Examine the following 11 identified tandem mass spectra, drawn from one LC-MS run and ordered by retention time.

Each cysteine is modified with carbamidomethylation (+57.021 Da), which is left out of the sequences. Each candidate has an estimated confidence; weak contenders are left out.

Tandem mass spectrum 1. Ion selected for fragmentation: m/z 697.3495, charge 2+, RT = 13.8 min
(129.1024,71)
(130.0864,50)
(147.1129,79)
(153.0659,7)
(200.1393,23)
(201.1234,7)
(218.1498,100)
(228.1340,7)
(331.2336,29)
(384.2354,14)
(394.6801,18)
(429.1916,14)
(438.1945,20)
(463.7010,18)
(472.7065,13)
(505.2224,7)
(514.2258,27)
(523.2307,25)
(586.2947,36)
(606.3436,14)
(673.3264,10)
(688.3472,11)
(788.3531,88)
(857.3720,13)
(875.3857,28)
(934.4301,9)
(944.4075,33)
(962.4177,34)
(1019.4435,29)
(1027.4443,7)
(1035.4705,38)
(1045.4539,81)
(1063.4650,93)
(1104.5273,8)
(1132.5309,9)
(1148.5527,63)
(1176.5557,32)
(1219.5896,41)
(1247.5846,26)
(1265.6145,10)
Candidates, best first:
1. LNRSDSDSSTLAK	0.99
Bonds covered: 10 of 12 | Measured neutral mass: 1392.684 Da
Fragment matches:
- y2, 218.1498
- b10, 1063.4650
- b7, 788.3531
- b10-H2O, 1045.4539
- y1, 147.1129
- y1-H2O, 129.1024
- y11-H2O, 1148.5527
- y1-NH3, 130.0864
- a12, 1219.5896
- a10, 1035.4705
- b5, 586.2947
- b9, 962.4177
- b9-H2O, 944.4075
- b11, 1176.5557
- y3, 331.2336
- b8, 875.3857
- b12, 1247.5846
- b10-H2O++, 523.2307
- a2, 200.1393
- b8++, 438.1945
- b7++, 394.6801
- b8-H2O++, 429.1916
- b3, 384.2354
- y6, 606.3436
- b9-H2O++, 472.7065
- b8-H2O, 857.3720
- p-H2O++, 688.3472
- b6, 673.3264
- b2, 228.1340
- y2-NH3, 201.1234

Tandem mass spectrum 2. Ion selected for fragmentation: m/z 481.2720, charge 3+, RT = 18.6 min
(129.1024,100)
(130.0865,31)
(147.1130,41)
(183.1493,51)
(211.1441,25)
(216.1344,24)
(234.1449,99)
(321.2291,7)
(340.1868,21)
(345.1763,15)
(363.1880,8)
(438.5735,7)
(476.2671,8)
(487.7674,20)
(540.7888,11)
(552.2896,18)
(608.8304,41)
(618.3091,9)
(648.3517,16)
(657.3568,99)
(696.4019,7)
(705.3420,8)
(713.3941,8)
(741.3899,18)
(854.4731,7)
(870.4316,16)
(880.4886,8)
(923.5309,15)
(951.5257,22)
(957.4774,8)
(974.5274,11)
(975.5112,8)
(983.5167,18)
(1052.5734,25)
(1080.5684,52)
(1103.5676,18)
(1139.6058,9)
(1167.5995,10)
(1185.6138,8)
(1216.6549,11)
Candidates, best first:
1. KPLEIRSPSAESK	0.99
Bonds covered: 9 of 12 | Measured neutral mass: 1440.794 Da
Fragment matches:
- y1-H2O, 129.1024
- y2, 234.1449
- y12++, 657.3568
- int(PL-CO), 183.1493
- y11++, 608.8304
- y1, 147.1130
- y1-NH3, 130.0865
- int(PL), 211.1441
- y2-H2O, 216.1344
- int(PLE), 340.1868
- y9++, 487.7674
- y10++, 552.2896
- y10, 1103.5676
- b12++, 648.3517
- y3-H2O, 345.1763
- y11, 1216.6549
- y9, 974.5274
- y6, 618.3091
- y7, 705.3420
- y3, 363.1880
- int(PLEIRS), 696.4019
- y12+++, 438.5735
- b3-H2O, 321.2291

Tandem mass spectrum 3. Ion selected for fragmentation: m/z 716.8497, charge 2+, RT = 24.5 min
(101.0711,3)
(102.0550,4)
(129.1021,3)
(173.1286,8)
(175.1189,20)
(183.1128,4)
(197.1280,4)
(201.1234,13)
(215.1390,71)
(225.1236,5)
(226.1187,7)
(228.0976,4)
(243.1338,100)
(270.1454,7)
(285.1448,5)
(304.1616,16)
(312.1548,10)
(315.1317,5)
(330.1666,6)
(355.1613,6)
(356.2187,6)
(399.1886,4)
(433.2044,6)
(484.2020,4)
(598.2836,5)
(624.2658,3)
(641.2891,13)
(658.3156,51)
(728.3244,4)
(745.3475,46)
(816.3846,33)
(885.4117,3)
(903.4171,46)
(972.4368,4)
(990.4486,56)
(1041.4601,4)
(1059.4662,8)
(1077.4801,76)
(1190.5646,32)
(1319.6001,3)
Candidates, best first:
1. LELSSSASPQEER	0.99
Bonds covered: 11 of 12 | Measured neutral mass: 1431.685 Da
Fragment matches:
- b2, 243.1338
- y10, 1077.4801
- a2, 215.1390
- y9, 990.4486
- y5, 658.3156
- y8, 903.4171
- y6, 745.3475
- y7, 816.3846
- y11, 1190.5646
- y1, 175.1189
- y2, 304.1616
- y5-NH3, 641.2891
- int(LS), 201.1234
- int(ELS-H2O), 312.1548
- y10-H2O, 1059.4662
- int(LS-CO), 173.1286
- int(PQ), 226.1187
- int(PQE), 355.1613
- y3, 433.2044
- int(ELS), 330.1666
- b3, 356.2187
- b2-H2O, 225.1236
- int(PQEE), 484.2020
- y6-NH3, 728.3244
- y9-H2O, 972.4368
- E immonium, 102.0550
- int(LS-H2O), 183.1128
- Q immonium, 101.0711
- y8-H2O, 885.4117
- y12, 1319.6001

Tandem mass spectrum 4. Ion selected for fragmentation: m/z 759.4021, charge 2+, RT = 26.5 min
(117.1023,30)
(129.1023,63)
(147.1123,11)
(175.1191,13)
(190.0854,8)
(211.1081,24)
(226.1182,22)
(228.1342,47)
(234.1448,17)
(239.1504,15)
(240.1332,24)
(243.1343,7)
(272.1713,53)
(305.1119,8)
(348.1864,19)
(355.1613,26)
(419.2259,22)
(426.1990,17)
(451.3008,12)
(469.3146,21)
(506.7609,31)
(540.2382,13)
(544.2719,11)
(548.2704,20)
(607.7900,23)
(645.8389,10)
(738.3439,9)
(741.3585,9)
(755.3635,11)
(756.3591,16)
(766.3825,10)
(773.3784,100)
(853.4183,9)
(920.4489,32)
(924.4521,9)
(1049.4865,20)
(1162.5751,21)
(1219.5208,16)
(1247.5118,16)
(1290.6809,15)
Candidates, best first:
1. VQKLEFPQEANSK	0.99
Bonds covered: 10 of 12 | Measured neutral mass: 1516.790 Da
Fragment matches:
- y7, 773.3784
- y1-H2O, 129.1023
- b2, 228.1342
- y8, 920.4489
- int(PQE), 355.1613
- b2-NH3, 211.1081
- int(PQ), 226.1182
- y4, 419.2259
- b4, 469.3146
- y10, 1162.5751
- y5, 548.2704
- y9, 1049.4865
- y3, 348.1864
- int(PQEA), 426.1990
- y2, 234.1448
- y7-NH3, 756.3591
- y11, 1290.6809
- int(PQEAN), 540.2382
- b4-H2O, 451.3008
- y7-H2O, 755.3635
- y1, 147.1123
- y11++, 645.8389
- int(LE), 243.1343

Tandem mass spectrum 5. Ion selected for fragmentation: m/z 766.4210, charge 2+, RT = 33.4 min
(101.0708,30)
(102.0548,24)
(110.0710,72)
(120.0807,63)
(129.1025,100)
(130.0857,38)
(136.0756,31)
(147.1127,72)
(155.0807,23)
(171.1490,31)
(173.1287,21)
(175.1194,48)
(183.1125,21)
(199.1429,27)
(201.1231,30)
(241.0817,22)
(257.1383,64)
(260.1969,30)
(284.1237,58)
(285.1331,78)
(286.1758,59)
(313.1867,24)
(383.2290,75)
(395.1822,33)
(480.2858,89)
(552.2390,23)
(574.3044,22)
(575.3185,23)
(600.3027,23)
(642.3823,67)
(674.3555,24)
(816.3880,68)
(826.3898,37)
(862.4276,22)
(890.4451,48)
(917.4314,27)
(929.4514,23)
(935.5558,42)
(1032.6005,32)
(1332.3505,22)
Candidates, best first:
1. HFQSPPPVPGEVLK	0.90
Bonds covered: 6 of 13 | Measured neutral mass: 1530.827 Da
Fragment matches:
- y1-H2O, 129.1025
- b2, 285.1331
- y1, 147.1127
- H immonium, 110.0710
- y6, 642.3823
- a2, 257.1383
- F immonium, 120.0807
- int(PGE), 284.1237
- b8, 890.4451
- y9, 935.5558
- y1-NH3, 130.0857
- b3-H2O, 395.1822
- y10, 1032.6005
- Q immonium, 101.0708
- y2, 260.1969
- E immonium, 102.0548

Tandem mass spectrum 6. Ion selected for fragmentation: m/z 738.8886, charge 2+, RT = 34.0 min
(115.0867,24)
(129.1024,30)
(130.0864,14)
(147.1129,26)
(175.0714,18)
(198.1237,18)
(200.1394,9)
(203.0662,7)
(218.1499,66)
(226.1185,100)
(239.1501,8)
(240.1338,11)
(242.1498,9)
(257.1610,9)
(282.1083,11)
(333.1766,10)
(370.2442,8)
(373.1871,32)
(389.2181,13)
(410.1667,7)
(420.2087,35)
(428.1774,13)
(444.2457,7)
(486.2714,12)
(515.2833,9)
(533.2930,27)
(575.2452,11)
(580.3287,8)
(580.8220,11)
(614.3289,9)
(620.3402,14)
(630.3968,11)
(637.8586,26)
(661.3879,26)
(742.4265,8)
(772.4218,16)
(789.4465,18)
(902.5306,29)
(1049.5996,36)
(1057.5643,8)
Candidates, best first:
1. DSPQFLQKISDAK	0.99
Bonds covered: 10 of 12 | Measured neutral mass: 1475.763 Da
Fragment matches:
- int(PQ), 226.1185
- y2, 218.1499
- y9, 1049.5996
- y4, 420.2087
- int(PQF), 373.1871
- y1-H2O, 129.1024
- y8, 902.5306
- y5, 533.2930
- y11++, 637.8586
- y1, 147.1129
- y6, 661.3879
- y7, 789.4465
- a2, 175.0714
- int(PQ-CO), 198.1237
- y7-NH3, 772.4218
- y1-NH3, 130.0864
- b4, 428.1774
- int(QFL), 389.2181
- int(PQFL), 486.2714
- y10-NH3++, 580.8220
- b5, 575.2452
- b3-H2O, 282.1083
- y3, 333.1766
- int(PQFLQ), 614.3289
- int(QK), 257.1610
- int(LQ), 242.1498
- y5-H2O, 515.2833
- y2-H2O, 200.1394
- int(LQK), 370.2442
- b9, 1057.5643
- y10-H2O++, 580.3287
- int(PQFLQK), 742.4265
- int(KISD), 444.2457
- b2, 203.0662
- b4-H2O, 410.1667

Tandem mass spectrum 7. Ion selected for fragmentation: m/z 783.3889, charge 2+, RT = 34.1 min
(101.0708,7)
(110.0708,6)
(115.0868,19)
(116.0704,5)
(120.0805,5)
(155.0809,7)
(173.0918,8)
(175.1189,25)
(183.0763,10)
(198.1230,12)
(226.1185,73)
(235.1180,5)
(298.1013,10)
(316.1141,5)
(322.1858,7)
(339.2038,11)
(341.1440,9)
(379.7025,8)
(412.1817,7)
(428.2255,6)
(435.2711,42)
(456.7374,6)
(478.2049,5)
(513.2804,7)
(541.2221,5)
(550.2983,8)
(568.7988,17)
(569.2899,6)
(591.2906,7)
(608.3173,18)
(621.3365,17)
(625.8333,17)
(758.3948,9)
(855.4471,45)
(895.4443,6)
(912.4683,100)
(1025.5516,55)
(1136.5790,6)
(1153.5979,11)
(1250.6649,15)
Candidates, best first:
1. EADPQLGPHADLFR	0.99
Bonds covered: 10 of 13 | Measured neutral mass: 1564.763 Da
Fragment matches:
- y8, 912.4683
- int(PQ), 226.1185
- y9, 1025.5516
- y7, 855.4471
- y3, 435.2711
- y1, 175.1189
- y11++, 625.8333
- y10-NH3++, 568.7988
- y5, 621.3365
- y11, 1250.6649
- int(PQ-CO), 198.1230
- int(PQL), 339.2038
- b3-H2O, 298.1013
- b2-H2O, 183.0763
- y6, 758.3948
- int(DPQ), 341.1440
- y4, 550.2983
- a2, 173.0918
- Q immonium, 101.0708
- int(ADPQ), 412.1817
- y9++, 513.2804
- y2, 322.1858
- int(GP), 155.0809
- y7++, 428.2255
- y8++, 456.7374
- y10-NH3, 1136.5790
- y8-NH3, 895.4443
- H immonium, 110.0708
- b3, 316.1141
- int(PH), 235.1180
- b5, 541.2221
- F immonium, 120.0805

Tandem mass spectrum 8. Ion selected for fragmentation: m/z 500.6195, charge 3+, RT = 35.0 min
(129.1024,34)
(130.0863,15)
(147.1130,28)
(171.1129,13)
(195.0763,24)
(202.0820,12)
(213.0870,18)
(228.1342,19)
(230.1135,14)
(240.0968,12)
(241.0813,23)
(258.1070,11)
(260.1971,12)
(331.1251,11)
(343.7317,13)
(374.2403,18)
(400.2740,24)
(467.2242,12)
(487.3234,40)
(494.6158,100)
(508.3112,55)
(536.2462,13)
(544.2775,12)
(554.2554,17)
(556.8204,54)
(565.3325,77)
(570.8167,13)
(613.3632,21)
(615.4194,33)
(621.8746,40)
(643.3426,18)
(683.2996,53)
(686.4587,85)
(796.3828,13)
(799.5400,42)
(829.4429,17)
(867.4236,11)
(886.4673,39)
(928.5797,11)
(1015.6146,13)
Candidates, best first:
1. QELNSEIAKLNLK	0.99
Bonds covered: 11 of 12 | Measured neutral mass: 1498.837 Da
Fragment matches:
- p-H2O+++, 494.6158
- y6, 686.4587
- y10++, 565.3325
- y9++, 508.3112
- y10-NH3++, 556.8204
- b6-H2O, 683.2996
- y7, 799.5400
- y11++, 621.8746
- y4, 487.3234
- y1-H2O, 129.1024
- y5, 615.4194
- y1, 147.1130
- y7++, 400.2740
- b2-NH3, 241.0813
- y11-NH3++, 613.3632
- int(LN), 228.1342
- y3, 374.2403
- b5-H2O, 554.2554
- y1-NH3, 130.0863
- a2, 230.1135
- y6++, 343.7317
- y9, 1015.6146
- b7-H2O, 796.3828
- b2-H2O, 240.0968
- int(NS), 202.0820
- b4-H2O, 467.2242
- y2, 260.1971
- b2, 258.1070
- y8, 928.5797
- b8-H2O, 867.4236
- int(NSE), 331.1251

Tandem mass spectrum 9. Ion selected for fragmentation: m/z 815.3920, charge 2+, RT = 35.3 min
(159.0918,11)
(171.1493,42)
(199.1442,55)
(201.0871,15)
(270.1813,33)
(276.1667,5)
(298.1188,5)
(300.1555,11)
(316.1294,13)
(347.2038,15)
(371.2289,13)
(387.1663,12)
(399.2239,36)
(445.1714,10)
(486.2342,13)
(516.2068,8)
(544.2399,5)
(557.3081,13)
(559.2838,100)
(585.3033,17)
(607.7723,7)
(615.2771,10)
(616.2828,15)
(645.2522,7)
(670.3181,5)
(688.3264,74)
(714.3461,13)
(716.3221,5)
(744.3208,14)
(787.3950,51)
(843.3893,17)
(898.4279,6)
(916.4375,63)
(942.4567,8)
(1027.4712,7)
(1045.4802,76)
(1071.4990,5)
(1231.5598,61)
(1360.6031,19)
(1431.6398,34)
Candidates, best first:
1. VVAEWEEVEPDATR	0.99
Bonds covered: 10 of 13 | Measured neutral mass: 1628.769 Da
Fragment matches:
- y5, 559.2838
- y9, 1045.4802
- y6, 688.3264
- y8, 916.4375
- y10, 1231.5598
- b2, 199.1442
- y7, 787.3950
- a2, 171.1493
- b4, 399.2239
- y12, 1431.6398
- b3, 270.1813
- y11, 1360.6031
- b7, 843.3893
- b5, 585.3033
- y3, 347.2038
- int(AE), 201.0871
- y10++, 616.2828
- int(VAEW), 486.2342
- b6, 714.3461
- int(EW), 316.1294
- a5, 557.3081
- a4, 371.2289
- int(AEW), 387.1663
- int(VAE), 300.1555
- W immonium, 159.0918
- int(EWE), 445.1714
- int(AEWE), 516.2068
- b8, 942.4567
- y9-H2O, 1027.4712
- y10-NH3++, 607.7723
- y8-H2O, 898.4279
- y12++, 716.3221
- y2, 276.1667
- b9, 1071.4990
- int(WEEV), 544.2399
- int(EW-H2O), 298.1188
- y6-H2O, 670.3181

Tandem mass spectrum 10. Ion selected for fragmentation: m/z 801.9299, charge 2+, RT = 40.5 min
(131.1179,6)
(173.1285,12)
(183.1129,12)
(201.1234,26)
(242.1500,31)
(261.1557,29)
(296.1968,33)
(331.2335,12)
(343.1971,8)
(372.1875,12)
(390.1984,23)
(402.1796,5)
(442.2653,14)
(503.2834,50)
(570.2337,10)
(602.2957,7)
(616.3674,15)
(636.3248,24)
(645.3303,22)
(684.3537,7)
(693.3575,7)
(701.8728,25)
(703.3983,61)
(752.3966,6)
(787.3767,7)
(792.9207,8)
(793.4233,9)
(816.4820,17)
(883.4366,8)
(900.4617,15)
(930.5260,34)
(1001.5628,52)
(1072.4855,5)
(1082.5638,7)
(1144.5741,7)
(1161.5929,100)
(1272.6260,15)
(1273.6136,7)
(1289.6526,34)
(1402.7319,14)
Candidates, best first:
1. VTLQCANISILENK	0.99
Bonds covered: 12 of 13 | Measured neutral mass: 1601.845 Da
Fragment matches:
- y10, 1161.5929
- y6, 703.3983
- y9, 1001.5628
- y4, 503.2834
- y11, 1289.6526
- y8, 930.5260
- b3-H2O, 296.1968
- int(LQ), 242.1500
- y2, 261.1557
- b2, 201.1234
- y12++, 701.8728
- y11-H2O++, 636.3248
- y3, 390.1984
- y11++, 645.3303
- y7, 816.4820
- y11-NH3, 1272.6260
- y5, 616.3674
- b8, 900.4617
- y12, 1402.7319
- b4, 442.2653
- a2, 173.1285
- b2-H2O, 183.1129
- y3-H2O, 372.1875
- p-NH3++, 793.4233
- int(TLQ), 343.1971
- b8-NH3, 883.4366
- p-H2O++, 792.9207
- b7, 787.3767
- b10-H2O, 1082.5638
- b5, 602.2957
- y12-NH3++, 693.3575
- y10-NH3, 1144.5741
- y13++, 752.3966
- int(LQC), 402.1796

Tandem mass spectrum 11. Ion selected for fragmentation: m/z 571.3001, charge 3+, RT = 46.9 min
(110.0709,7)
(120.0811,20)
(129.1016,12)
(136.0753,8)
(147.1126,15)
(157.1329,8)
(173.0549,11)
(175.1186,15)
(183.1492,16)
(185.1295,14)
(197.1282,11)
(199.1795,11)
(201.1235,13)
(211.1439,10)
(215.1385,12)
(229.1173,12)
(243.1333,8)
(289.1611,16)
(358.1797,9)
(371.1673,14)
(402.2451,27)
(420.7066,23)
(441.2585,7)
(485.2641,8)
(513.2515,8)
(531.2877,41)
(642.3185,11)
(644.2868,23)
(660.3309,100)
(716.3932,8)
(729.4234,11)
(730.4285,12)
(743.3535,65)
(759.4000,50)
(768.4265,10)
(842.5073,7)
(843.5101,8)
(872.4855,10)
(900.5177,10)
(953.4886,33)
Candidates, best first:
1. LFDHMVPLVEEINR	0.99
Bonds covered: 9 of 13 | Measured neutral mass: 1710.878 Da
Fragment matches:
- y5, 660.3309
- b6, 743.3535
- y6, 759.4000
- y4, 531.2877
- b8, 953.4886
- y3, 402.2451
- b7++, 420.7066
- b5, 644.2868
- F immonium, 120.0811
- int(PL-CO), 183.1492
- y2, 289.1611
- y1, 175.1186
- int(VE-CO), 201.1235
- int(EI-CO), 215.1385
- int(VE), 229.1173
- y5-H2O, 642.3185
- int(VP), 197.1282
- y7, 872.4855
- int(PL), 211.1439
- b3-H2O, 358.1797
- int(EI), 243.1333
- H immonium, 110.0709

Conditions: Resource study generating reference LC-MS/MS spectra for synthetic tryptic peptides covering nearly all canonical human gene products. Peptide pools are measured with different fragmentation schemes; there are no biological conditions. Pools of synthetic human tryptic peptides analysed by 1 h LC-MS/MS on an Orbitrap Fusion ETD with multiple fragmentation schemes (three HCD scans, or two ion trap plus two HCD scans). Sample conditions: run type: standard. Fragmentation = HCD. No biological sample was used; the peptides were synthesised.